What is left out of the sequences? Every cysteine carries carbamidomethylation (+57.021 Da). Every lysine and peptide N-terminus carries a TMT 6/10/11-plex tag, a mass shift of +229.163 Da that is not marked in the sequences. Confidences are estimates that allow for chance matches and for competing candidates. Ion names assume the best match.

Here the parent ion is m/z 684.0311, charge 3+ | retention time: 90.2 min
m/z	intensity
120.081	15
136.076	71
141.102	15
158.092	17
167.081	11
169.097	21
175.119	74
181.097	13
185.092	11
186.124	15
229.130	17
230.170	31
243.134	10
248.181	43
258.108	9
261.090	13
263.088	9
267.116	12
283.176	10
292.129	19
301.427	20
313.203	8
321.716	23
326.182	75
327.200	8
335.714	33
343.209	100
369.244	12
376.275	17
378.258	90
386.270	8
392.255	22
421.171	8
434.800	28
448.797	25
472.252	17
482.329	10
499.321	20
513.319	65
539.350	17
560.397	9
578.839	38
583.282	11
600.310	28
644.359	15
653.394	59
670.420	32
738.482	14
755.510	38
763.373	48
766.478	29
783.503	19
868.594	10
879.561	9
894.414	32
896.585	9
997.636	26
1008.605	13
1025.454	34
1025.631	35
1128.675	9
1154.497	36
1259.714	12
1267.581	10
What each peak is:
136.076	immonium Y
141.102	internal-PA-CO
158.092	y1-NH3
169.097	internal-PA
175.119	y1
229.130	y2-NH3
230.170	intact tag
243.134	internal-LE
258.108	internal-QE
261.090	internal-EM
263.088	internal-MM
292.129	internal-YQ
326.182	y3-NH3
327.200	b4-NH3²⁺
335.714	b4²⁺
343.209	y3
386.270	b1
392.255	b5²⁺
421.171	internal-YQE
448.797	b6²⁺
472.252	y4
482.329	b2-NH3
513.319	b7²⁺
539.350	b3-NH3
578.839	b8²⁺
583.282	y5-NH3
600.310	y5
644.359	b9²⁺
653.394	b4-NH3
670.420	b4
755.510	a5
763.373	y6
766.478	b5-NH3
783.503	b5
868.594	a6
879.561	b6-NH3
894.414	y7
896.585	b6
997.636	a7
1008.605	b7-NH3
1025.454	y8
1025.631	b7
1154.497	y9
1267.581	y10
Best hit: RLGNLLEMMYQEPAR, probability 99%
PTMs: only the fixed ones; Chemical formula: C86[13C]4H149N24[15N]O25S2; Precursor mass error: +0.6 ppm; Explained intensity: 76%; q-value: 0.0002; Protein match: Deoxyguanosine kinase, mitochondrial (Dguok, Q9QX60); Species: Mus musculus; Observed mass: 2049.071 Da; Order not shown by the fragments: L2-N4, P13-A14

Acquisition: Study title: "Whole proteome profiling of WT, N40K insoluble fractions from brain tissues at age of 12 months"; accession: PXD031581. Organism(s): Mus musculus. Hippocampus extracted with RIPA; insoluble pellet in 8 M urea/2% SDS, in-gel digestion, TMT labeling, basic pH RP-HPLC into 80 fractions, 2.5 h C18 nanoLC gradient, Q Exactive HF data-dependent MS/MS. The sample: run type: fraction series; material: hippocampus; time: 12 months of age; extract: RIPA-insoluble fraction (8 M urea, 2% SDS); tmt mix: wild type and N40K transgenic; fraction: 30. The proteins underwent trypsin digestion. Spectra from Q Exactive HF, fragmentation method HCD.